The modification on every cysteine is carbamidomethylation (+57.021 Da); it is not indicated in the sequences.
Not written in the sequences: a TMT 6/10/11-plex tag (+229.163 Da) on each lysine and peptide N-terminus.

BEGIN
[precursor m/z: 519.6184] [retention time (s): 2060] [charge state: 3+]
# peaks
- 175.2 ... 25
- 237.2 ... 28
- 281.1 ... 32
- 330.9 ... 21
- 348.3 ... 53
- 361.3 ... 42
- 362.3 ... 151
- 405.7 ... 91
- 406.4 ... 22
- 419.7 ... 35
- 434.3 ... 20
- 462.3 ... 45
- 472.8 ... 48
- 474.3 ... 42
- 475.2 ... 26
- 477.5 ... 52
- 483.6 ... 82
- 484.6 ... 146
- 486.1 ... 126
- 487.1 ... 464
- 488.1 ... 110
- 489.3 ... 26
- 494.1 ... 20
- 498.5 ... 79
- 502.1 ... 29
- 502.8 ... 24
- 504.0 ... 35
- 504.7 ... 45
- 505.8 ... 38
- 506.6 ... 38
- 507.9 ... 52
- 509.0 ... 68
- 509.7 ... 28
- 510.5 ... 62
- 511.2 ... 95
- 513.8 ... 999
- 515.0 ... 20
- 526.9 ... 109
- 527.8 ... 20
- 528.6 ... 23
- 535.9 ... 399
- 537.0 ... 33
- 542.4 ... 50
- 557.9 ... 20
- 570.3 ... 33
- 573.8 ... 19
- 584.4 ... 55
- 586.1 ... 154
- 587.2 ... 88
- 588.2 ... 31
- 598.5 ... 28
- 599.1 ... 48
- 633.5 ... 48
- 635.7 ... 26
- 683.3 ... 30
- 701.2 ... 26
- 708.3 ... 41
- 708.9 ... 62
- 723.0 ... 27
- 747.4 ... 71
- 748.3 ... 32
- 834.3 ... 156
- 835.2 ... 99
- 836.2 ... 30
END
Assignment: QEVHSCLLSVR (very strong, 99%)
Calculated monoisotopic mass: 1555.8344 Da
Precursor mass error: -0.6 ppm
Share of listed intensity explained: 56%
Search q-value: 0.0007
Organism: Mus musculus
Observed mass: 1555.833 Da
Residues whose order the peaks leave open: Q1-E2, C6-R11
Annotation:
362.3 b4^2
405.7 b5^2
486.1 y8^2 or b6^2
487.1 b2
488.1 b2 isotope
513.8 precursor-18^3
535.9 y9^2
586.1 b3
747.4 y6
748.3 y6 isotope
834.3 y7
835.2 y7 isotope

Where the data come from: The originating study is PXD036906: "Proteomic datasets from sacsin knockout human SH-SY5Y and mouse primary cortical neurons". The sample was sourced from Mus musculus. The protease here was trypsin. Peptide fragmentation: CID. Fragment m/z values are accurate only to about 0.5.